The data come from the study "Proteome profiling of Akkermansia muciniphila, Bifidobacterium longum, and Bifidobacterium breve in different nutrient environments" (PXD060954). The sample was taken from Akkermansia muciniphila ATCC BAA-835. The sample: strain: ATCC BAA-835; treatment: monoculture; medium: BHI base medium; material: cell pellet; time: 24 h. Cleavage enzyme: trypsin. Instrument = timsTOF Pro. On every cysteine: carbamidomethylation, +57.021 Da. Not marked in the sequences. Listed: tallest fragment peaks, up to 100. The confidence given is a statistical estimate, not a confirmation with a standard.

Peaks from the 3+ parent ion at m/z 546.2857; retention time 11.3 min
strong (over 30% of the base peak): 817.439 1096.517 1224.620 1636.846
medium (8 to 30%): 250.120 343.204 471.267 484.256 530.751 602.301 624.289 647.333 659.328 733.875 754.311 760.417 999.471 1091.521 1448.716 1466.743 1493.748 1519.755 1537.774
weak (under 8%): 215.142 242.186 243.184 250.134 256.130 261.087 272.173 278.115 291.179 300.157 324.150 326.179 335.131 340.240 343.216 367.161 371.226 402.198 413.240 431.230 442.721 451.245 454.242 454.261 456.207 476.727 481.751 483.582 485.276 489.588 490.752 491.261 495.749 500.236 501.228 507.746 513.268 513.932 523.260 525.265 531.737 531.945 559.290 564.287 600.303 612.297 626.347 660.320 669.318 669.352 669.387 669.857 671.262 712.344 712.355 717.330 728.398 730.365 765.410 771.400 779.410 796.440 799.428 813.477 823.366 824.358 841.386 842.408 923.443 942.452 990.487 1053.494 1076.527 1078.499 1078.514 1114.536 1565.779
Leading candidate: VAELKPGT[Dehydrated]EAGMQAPR
Chance of being right: 0.50
Competing matches: VAELKPGTE[Dehydrated]AGMQAPR 0.35
Precursor neutral mass: 1635.835 Da
Annotation, assuming the first:
242.186 → LK internal
272.173 → y2
300.157 → b3
326.179 → y3-17
343.204 → y3
367.161 → PGT[Dehydrated]E internal
371.226 → ELK internal
413.240 → b4
454.242 → b9(2+)
471.267 → y4
489.588 → y14(3+)
500.236 → y10(2+)
602.301 → y5
659.328 → y6
669.352 → y13(2+)
669.857 → y13(2+) M+1
730.365 → y7
733.875 → y14(2+)
841.386 → y8-18
942.452 → y9
999.471 → y10
1078.514 → y11-18
1096.517 → y11
1224.620 → y12
1448.716 → y14-18
1466.743 → y14
1519.755 → y15-18
1537.774 → y15
1636.846 → parent